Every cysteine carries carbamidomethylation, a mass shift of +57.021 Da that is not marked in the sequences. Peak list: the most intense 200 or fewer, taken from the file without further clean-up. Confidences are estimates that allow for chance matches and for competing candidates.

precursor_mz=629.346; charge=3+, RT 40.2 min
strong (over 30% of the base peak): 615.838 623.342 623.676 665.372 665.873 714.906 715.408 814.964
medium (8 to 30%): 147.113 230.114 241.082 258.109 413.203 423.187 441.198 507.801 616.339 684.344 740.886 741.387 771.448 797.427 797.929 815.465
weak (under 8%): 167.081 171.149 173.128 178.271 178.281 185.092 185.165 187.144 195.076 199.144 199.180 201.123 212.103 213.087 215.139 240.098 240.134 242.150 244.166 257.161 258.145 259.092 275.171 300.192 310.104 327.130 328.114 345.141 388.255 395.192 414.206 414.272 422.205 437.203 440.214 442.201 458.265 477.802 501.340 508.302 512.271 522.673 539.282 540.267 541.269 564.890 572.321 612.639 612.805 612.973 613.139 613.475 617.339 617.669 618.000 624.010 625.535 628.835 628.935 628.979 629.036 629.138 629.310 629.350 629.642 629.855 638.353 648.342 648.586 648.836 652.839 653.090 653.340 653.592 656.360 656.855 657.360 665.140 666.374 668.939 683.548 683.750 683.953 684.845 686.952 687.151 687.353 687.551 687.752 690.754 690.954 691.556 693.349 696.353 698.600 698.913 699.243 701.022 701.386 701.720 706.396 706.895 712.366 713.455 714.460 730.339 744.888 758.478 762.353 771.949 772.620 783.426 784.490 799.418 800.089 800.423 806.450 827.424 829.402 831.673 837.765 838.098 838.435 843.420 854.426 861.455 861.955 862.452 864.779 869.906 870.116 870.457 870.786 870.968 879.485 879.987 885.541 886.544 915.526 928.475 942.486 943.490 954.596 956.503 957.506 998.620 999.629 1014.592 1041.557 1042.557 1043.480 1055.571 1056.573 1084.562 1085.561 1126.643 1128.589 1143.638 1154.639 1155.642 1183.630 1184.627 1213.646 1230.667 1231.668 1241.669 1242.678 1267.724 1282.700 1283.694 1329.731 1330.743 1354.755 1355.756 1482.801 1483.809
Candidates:
1. QESLVVSEVREEILQK, probability 99%
Monoisotopic mass: 1885.0157 Da | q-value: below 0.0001 | Source protein: Centrosomal protein of 162 kDa (CEP162, Q5TB80) | Taxon: Homo sapiens | Measured neutral mass: 1885.016 Da | Order not shown by the fragments: R10-E12
Peak annotations: 147.113 y1, 171.149 internal-VV-CO, 173.128 internal-SL-CO, 199.144 internal-VV, 201.123 internal-SL, 230.114 a2, 240.098 b2-H2O, 241.082 b2-NH3, 242.150 internal-LQ, 257.161 y2-H2O, 258.109 b2, 258.145 y2-NH3, 259.092 internal-EE, 275.171 y2, 300.192 internal-SLV, 327.130 b3-H2O, 328.114 b3-NH3, 345.141 b3, 388.255 y3, 440.214 b4-H2O, 441.198 b4-NH3, 442.201 b4-NH3 M+1, 458.265 y7²⁺, 501.340 y4, 507.801 y8²⁺, 508.302 y8²⁺ M+1, 539.282 b5-H2O, 540.267 b5-NH3, 541.269 b5-NH3 M+1, 572.321 y9²⁺, 615.838 y10²⁺, 616.339 y10²⁺ M+1, 623.342 parent-H2O³⁺, 623.676 parent-H2O³⁺ M+1, 624.010 parent-H2O³⁺ M+2, 629.350 parent³⁺, 638.353 b6-H2O, 656.360 b6, 656.855 y11-NH3²⁺, 657.360 y11-NH3²⁺ M+1, 665.372 y11²⁺, 665.873 y11²⁺ M+1, 666.374 y11²⁺ M+2, 684.344 b12-H2O²⁺, 684.845 b12-H2O²⁺ M+1, 693.349 b12²⁺, 706.396 y12-NH3²⁺, 706.895 y12-NH3²⁺ M+1, 714.906 y12²⁺, 715.408 y12²⁺ M+1, 740.886 b13-H2O²⁺, 741.387 b13-H2O²⁺ M+1, 771.448 y13²⁺, 771.949 y13²⁺ M+1, 797.427 b14-H2O²⁺, 797.929 b14-H2O²⁺ M+1, 806.450 y14-NH3²⁺, 814.964 y14²⁺, 815.465 y14²⁺ M+1, 854.426 b8-H2O, 861.455 b15-H2O²⁺, 861.955 b15-H2O²⁺ M+1, 862.452 b15-H2O²⁺ M+2, 879.485 y15²⁺, 879.987 y15²⁺ M+1, 915.526 y7, 1014.592 y8, 1143.638 y9, 1213.646 y10-NH3, 1230.667 y10, 1231.668 y10 M+1, 1329.731 y11, 1330.743 y11 M+1

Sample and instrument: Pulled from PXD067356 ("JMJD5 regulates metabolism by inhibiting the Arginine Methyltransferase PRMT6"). Species in the dataset: Homo sapiens and Mus musculus. Experimental condition: genotype: JMJD5 wild type. The peptides result from digestion with trypsin. The measurements used Orbitrap Fusion Lumos as the mass spectrometer and HCD for fragmentation.